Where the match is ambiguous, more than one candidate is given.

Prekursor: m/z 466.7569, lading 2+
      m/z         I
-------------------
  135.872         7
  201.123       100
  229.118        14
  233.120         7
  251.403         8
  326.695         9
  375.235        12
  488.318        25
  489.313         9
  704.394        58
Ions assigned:
mz,ion
375.235,y3
488.318,y4
704.394,y6
229.118,b2
201.123,a2
Possible sequences:
#1 DITDILSR, 90%
Modifications: none | Calculated mass: 931.4975 Da | Precursor error: +1.9 ppm | Bond coverage: 3 of 7 | Protein: phosphoglucomutase (alpha-D-glucose-1,6-bisphosphate-dependent) (LOC112273514, A0A7I4FD23) | Residues: 232-239 | Protein's organism: Physcomitrium patens | Order taken from the database: D1-I2, T3-D4, L6-R8

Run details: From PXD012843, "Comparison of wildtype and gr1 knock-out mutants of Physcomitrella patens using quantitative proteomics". Sampled organism(s): Physcomitrium patens. The study asks how loss of the plastid/mitochondrial glutathione reductase GR1 affects the moss proteome and redox balance. Wild-type background (redox sensor line) and gr1 knockout protonema were metabolically labelled with 15N and mixed, under low light or after 1 h of high light, with one label swap per light condition. The proteins were cleaved with trypsin. Peptides were fragmented with HCD and the spectra were recorded on Q Exactive.